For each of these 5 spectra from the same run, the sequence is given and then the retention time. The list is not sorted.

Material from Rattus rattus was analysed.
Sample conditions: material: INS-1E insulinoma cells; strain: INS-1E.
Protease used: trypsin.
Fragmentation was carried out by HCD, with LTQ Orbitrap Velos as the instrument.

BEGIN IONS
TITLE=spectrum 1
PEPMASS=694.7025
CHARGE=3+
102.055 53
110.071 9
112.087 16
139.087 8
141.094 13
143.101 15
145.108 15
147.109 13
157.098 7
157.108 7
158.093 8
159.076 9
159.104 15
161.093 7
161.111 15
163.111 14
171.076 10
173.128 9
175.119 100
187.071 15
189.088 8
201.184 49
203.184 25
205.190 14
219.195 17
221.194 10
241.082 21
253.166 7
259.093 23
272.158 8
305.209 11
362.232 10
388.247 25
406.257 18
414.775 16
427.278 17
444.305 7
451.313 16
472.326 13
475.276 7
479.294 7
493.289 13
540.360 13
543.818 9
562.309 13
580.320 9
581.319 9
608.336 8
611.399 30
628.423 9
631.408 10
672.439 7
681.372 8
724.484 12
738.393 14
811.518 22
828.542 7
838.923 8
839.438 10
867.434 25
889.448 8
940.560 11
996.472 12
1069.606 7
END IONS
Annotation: imm E = 102.055; imm R-NH3 = 112.087; y1-H2O = 157.108; y1-NH3 = 158.093; int(TG) = 159.076; int(ST-CO) = 161.093; int(ST-H2O) = 171.076; y1 = 175.119; int(GE) = 187.071; int(ST) = 189.088; int(EE-H2O) = 241.082; int(EE) = 259.093; int(SLA) = 272.158; tag ion = 305.209; b1 = 406.257; y7++ = 414.775; y3-NH3 = 427.278; y3 = 444.305; b2-H2O = 475.276; y8++ = 479.294; b2 = 493.289; y4-NH3 = 540.360; y9++ = 543.818; b3-H2O = 562.309; b3 = 580.320; y10++ = 608.336; y5-NH3 = 611.399; y5 = 628.423; b4 = 681.372; y6-NH3 = 724.484; b5 = 738.393; y7-NH3 = 811.518; y7 = 828.542; y15++ = 838.923; a6 = 839.438; b6 = 867.434; y8-NH3 = 940.560; b7 = 996.472; y9-NH3 = 1069.606
Sequences that fit:
1) [+304.2054]-TSSTGEEEESLAILRR: confident, 99%
Elution time: 42.8 minutes

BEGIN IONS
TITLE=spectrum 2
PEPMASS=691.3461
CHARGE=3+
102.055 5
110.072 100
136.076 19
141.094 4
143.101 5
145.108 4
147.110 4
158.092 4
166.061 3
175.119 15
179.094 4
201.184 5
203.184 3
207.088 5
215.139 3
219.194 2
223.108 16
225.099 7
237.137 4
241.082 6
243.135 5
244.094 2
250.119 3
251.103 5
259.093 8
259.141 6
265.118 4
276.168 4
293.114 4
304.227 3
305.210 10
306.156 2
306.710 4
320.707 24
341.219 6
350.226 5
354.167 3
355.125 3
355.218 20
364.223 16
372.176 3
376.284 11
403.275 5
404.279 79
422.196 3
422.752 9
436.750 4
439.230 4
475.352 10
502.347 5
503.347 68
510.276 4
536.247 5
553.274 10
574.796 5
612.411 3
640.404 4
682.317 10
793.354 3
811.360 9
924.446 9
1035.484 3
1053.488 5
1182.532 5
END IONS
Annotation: imm E = 102.055; imm H = 110.072; imm Y = 136.076; y1-NH3 = 158.092; y1 = 175.119; int(HS-H2O) = 207.088; int(EL-CO) = 215.139; int(SY-CO) = 223.108; int(HS) = 225.099; int(VH) = 237.137; int(EE-H2O) = 241.082; int(EL) = 243.135; int(EN) = 244.094; int(SY) = 251.103; int(EE) = 259.093; y2-NH3 = 259.141; int(YT) = 265.118; y2 = 276.168; int(YE) = 293.114; tag ion = 305.210; b3++ = 320.707; int(EEL-H2O) = 354.167; b4-H2O++ = 355.218; b4++ = 364.223; int(EEL) = 372.176; a1 = 376.284; b1 = 404.279; y3-NH3 = 422.196; b5-H2O++ = 436.750; y3 = 439.230; a2 = 475.352; b2 = 503.347; b6++ = 510.276; y4-NH3 = 536.247; y4 = 553.274; b7++ = 574.796; a3 = 612.411; b3 = 640.404; y5 = 682.317; y6-H2O = 793.354; y6 = 811.360; y7 = 924.446; y8-H2O = 1035.484; y8 = 1053.488; y9 = 1182.532
Sequences that fit:
1) [+304.2054]-VVHSYEELEENYTR: confident, 99%
Elution time: 45.9 minutes

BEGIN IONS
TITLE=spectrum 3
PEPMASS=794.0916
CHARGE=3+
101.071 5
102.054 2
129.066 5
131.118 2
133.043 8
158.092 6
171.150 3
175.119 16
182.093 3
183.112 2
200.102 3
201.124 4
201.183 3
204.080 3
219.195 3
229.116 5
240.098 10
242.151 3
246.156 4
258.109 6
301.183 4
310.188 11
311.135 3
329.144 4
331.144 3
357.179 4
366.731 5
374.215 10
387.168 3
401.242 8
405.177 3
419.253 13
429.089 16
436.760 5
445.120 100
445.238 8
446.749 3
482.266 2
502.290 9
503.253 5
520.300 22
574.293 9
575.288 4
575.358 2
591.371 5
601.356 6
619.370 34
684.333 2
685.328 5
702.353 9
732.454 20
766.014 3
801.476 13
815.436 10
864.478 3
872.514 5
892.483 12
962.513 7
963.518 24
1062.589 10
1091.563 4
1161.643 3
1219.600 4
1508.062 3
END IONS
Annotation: imm Q = 101.071; imm E = 102.054; imm C(cam) = 133.043; y1-NH3 = 158.092; y1 = 175.119; int(TV-H2O) = 183.112; int(QA) = 200.102; int(TV) = 201.124; int(VE) = 229.116; int(EQ-H2O) = 240.098; int(LQ) = 242.151; y2 = 246.156; int(EQ) = 258.109; int(QAE-H2O) = 311.135; int(QAE) = 329.144; int(C[+57.0215]AV) = 331.144; int(VEQ) = 357.179; y3 = 374.215; int(EQF-H2O) = 387.168; int(EQF) = 405.177; b1 = 419.253; b2-H2O = 502.290; y4 = 503.253; b2 = 520.300; y5 = 574.293; y5 iso1 = 575.288; a3 = 591.371; b3-H2O = 601.356; b3 = 619.370; y6-H2O = 684.333; y6-NH3 = 685.328; y6 = 702.353; b4 = 732.454; y7 = 815.436; a5 = 864.478; b5 = 892.483; y8 = 962.513; b6 = 963.518; b7 = 1062.589; b8 = 1161.643; y10 = 1219.600
Sequences that fit:
1) [+304.2054]-NTVLC[+57.0215]AVVEQFLQAEQAR: confident, 99%
Elution time: 71.9 minutes

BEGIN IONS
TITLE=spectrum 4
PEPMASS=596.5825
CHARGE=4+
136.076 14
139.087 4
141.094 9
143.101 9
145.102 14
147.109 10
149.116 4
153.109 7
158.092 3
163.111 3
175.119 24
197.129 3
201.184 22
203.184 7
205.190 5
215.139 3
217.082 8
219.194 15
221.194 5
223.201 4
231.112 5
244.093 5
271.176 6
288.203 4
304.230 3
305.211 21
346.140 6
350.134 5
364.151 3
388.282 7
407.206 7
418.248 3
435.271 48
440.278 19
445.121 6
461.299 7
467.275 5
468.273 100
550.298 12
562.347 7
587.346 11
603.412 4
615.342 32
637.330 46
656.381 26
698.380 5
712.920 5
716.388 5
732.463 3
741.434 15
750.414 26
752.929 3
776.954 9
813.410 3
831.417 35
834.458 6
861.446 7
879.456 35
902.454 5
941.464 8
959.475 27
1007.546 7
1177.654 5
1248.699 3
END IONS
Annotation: imm Y = 136.076; y1-NH3 = 158.092; y1 = 175.119; int(TD) = 217.082; int(DAG) = 244.093; y2-NH3 = 271.176; y2 = 288.203; tag ion = 305.211; int(FTD-H2O) = 346.140; int(SDF) = 350.134; int(FTD) = 364.151; y3-NH3 = 418.248; y3 = 435.271; a1 = 440.278; b1 = 468.273; y4 = 550.298; int(K[+304.2054]E) = 562.347; a2 = 587.346; int(GLK[+304.2054]) = 603.412; b2 = 615.342; y5 = 637.330; y8++ = 656.381; b3-H2O = 698.380; y9++ = 712.920; b3 = 716.388; int(GLK[+304.2054]E) = 732.463; y10++ = 741.434; y6 = 750.414; b8++ = 752.929; y11++ = 776.954; b4-H2O = 813.410; b4 = 831.417; y12++ = 834.458; y7-H2O = 861.446; y7 = 879.456; b5 = 902.454; b6-H2O = 941.464; b6 = 959.475
Sequences that fit:
1) [+304.2054]-YFTDAGLK[+304.2054]ELSDFLR: confident, 99%
Elution time: 63.1 minutes

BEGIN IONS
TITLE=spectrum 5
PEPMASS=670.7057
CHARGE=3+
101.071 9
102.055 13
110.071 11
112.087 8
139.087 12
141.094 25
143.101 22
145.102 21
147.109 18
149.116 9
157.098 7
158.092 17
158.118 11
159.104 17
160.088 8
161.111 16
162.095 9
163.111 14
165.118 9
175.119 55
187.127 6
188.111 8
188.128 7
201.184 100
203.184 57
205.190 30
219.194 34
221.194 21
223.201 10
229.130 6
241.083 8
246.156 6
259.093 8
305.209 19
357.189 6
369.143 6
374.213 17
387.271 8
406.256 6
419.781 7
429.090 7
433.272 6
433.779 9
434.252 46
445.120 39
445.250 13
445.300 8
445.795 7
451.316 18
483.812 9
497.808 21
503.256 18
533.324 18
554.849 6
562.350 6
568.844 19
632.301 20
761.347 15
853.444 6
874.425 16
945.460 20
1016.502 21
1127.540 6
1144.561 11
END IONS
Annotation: imm Q = 101.071; imm E = 102.055; imm R-NH3 = 112.087; y1-NH3 = 158.092; y1 = 175.119; y2-NH3 = 229.130; y2 = 246.156; tag ion = 305.209; y3-NH3 = 357.189; y3 = 374.213; a1 = 406.256; b2++ = 433.779; b1 = 434.252; b3++ = 497.808; y4 = 503.256; b4++ = 533.324; b5++ = 568.844; y5 = 632.301; y6 = 761.347; y7 = 874.425; y8 = 945.460; y9 = 1016.502; y10-NH3 = 1127.540; y10 = 1144.561
Sequences that fit:
1) [+304.2054]-EK[+304.2054]QAALEEEQAR: confident, 99%
Elution time: 22.6 minutes